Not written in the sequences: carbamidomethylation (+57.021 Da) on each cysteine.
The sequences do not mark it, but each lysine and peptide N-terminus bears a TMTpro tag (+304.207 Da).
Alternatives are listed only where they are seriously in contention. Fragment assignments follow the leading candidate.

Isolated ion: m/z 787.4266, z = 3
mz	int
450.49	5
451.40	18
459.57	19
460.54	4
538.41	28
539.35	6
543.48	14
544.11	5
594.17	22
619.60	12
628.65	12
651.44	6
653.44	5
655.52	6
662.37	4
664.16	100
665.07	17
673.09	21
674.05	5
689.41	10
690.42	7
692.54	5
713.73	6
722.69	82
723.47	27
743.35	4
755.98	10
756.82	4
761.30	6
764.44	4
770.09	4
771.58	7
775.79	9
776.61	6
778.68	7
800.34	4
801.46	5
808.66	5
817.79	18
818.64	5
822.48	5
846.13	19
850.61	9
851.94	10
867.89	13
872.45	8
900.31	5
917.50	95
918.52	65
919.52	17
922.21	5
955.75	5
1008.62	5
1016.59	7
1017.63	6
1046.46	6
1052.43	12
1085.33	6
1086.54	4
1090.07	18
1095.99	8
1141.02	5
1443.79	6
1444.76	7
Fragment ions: 917.50 is y8; 459.57 is y8^2; 1016.59 is y9; 808.66 is b4; 543.48 is b6^2; 673.09 is b9^2; 1443.79 is b10; 722.69 is b10^2; 664.16 is b9-H2O^2; 918.52 is y8 isotope
Candidates, best first:
#1 LYVQNYTSAVPGTCLTIR (90%)
Modifications: only the fixed ones; Chemical formula: C99[13C]7H171N25[15N]2O31S; Mass error: +2.1 ppm; Share of listed intensity explained: 46%; Organism: Rattus norvegicus; Observed mass: 2359.258 Da

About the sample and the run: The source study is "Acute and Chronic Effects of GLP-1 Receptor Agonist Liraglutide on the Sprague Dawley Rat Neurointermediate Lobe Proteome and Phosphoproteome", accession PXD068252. The sample material stems from Rattus norvegicus. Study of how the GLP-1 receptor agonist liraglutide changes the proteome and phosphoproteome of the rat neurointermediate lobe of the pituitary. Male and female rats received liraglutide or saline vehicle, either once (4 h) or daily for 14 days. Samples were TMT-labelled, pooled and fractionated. Recorded for this sample: material: neurointermediate lobe of pituitary; strain: Sprague Dawley; fraction: 10. The digesting enzyme was trypsin. Note that the data were acquired on Orbitrap Fusion Lumos with CID fragmentation. The fragment scans are low resolution (about ±0.5 m/z).